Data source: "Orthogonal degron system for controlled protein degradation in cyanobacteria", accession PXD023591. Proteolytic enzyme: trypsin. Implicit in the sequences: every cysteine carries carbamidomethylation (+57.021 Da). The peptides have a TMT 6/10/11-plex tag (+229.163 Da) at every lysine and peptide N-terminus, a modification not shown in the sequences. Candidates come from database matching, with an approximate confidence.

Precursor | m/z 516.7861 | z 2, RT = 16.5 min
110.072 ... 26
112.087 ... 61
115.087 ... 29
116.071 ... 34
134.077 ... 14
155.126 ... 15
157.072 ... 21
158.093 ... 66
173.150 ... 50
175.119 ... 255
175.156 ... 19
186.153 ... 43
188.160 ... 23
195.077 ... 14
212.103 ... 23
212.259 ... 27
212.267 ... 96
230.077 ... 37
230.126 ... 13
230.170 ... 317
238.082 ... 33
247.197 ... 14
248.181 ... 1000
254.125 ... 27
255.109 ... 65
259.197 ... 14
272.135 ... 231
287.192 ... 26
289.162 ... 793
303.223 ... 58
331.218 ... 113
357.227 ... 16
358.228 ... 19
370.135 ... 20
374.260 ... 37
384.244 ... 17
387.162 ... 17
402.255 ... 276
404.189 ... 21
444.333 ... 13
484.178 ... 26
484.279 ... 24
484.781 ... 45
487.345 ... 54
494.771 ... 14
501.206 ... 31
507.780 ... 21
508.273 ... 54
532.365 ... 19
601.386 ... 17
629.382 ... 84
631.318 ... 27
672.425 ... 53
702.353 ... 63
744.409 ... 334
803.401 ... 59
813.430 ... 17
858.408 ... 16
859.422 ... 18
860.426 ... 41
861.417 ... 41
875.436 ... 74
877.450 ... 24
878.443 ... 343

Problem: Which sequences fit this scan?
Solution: TAINDNR (very high, 99%)

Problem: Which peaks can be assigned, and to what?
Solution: {"y2": 289.16, "b5": 744.41, "whole tag": 230.17, "b2": 402.26, "y1": 175.12, "y2-NH3": 272.14, "b1": 331.22, "b4": 629.38, "y1-NH3": 158.09, "y6": 702.35, "Imm-R-NH3": 112.09, "a1": 303.22, "a3": 487.35, "precursor-NH3^2": 508.27, "internal ND": 230.08, "a2": 374.26, "y4-NH3": 501.21, "y5": 631.32, "precursor-H2O^2": 507.78, "y3": 404.19, "b2-H2O": 384.24, "a4": 601.39, "y3-NH3": 387.16}

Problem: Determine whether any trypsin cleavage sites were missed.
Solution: No missed cleavages.

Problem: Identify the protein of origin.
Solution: Type IV pilus assembly protein PilM (Synpcc7942_2453, Q31KD6), residues 69 to 75.